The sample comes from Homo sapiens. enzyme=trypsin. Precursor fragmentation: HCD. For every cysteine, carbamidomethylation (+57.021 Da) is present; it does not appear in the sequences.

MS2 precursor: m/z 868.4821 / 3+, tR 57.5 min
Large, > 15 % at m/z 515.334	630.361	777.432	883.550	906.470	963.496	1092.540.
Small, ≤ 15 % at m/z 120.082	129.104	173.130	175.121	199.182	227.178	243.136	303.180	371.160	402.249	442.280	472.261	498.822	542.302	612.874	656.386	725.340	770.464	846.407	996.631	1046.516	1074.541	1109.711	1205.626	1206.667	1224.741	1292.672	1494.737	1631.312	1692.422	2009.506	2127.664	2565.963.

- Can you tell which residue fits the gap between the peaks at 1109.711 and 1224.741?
  The separation is 115.030, consistent with aspartate (D) at residue mass 115.027.

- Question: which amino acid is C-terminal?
  The residue is arginine (R).

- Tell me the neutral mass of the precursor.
  2602.424 Da = 3 × (m/z − 1.00728).

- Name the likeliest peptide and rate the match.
  VKFNPLALLLDSSLEGEFDLVQR, probability 98%

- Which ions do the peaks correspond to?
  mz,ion
175.121,y1
303.180,y2
402.249,y3
515.334,y4
630.361,y5
777.432,y6
906.470,y7
963.496,y8
1092.540,y9
1205.626,y10
1292.672,y11
1494.737,y13
770.464,b7
883.550,b8
442.280,b8^2+
996.631,b9
498.822,b9^2+
1109.711,b10
1224.741,b11
612.874,b11^2+
656.386,b12^2+
1074.541,y9-H2O
472.261,b4-NH3
199.182,internal-LL-CO
227.178,internal-LL
243.136,internal-LE
120.082,F immonium

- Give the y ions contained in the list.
  y1, y2, y3, y4, y5, y6, y7, y8, y9, y10, y11 and y13.

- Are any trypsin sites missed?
  1, C-terminal to K2.

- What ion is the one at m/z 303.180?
  The annotation at m/z 303.180 is y2, which stands for the last 2 residues (QR), charge 1+.

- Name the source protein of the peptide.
  Apoptosis-stimulating of p53 protein 2 (TP53BP2, Q13625), residues 922 to 944.